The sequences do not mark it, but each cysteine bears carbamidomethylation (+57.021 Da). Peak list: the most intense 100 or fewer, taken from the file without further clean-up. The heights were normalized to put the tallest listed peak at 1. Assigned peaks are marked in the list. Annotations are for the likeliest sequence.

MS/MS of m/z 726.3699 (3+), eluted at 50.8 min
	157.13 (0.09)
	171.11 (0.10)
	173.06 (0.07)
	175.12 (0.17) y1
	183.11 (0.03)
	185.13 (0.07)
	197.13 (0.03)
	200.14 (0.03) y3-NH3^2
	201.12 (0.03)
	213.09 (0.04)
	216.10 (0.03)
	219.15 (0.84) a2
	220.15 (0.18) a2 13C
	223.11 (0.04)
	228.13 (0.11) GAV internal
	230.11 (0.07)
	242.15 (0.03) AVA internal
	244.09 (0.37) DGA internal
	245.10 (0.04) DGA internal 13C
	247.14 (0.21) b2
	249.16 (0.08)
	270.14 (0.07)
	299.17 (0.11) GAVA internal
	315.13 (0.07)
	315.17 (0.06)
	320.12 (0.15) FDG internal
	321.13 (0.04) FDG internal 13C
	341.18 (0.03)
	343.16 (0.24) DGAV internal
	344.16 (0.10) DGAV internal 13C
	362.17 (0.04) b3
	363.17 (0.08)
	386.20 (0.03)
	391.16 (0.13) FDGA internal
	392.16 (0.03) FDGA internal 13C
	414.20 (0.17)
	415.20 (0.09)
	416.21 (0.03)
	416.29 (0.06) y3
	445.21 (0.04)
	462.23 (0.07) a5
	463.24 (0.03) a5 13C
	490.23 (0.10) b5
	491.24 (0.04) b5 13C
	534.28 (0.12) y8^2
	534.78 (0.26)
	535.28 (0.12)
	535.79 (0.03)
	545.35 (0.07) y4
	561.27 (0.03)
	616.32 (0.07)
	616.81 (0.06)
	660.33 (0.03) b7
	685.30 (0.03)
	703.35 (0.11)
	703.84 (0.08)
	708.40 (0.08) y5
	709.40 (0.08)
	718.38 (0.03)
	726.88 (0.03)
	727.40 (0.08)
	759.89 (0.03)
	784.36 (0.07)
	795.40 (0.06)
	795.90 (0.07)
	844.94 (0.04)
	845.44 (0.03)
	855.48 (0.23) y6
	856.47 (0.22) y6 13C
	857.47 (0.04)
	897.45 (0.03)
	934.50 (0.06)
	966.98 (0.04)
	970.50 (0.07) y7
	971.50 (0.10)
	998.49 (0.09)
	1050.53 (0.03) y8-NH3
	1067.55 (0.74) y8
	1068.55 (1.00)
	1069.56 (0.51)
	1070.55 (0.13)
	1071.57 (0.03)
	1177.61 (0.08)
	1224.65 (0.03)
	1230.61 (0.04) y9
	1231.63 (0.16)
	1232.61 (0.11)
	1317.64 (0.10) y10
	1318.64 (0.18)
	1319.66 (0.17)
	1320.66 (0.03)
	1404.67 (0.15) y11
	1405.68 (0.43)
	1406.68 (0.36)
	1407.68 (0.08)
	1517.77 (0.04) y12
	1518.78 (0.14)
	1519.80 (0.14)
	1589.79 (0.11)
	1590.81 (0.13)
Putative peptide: VFDGAVALSSYPDFYELKR (99%)
Monoisotopic mass: 2176.0841 Da
Precursor mass error: +1.7 ppm
Intensity explained: 42%
Backbone bonds with an ion: 14 of 18
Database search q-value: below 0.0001
Species: Amycolatopsis mediterranei
Measured neutral mass: 2176.088 Da
Stretches of unproven order: V1-F2, G4-A5, V6-A7, L17-K18

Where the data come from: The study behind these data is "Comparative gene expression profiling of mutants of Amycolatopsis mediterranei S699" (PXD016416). Biological source: Amycolatopsis mediterranei S699. The protein sample was treated with trypsin for digestion. MS used: Q Exactive.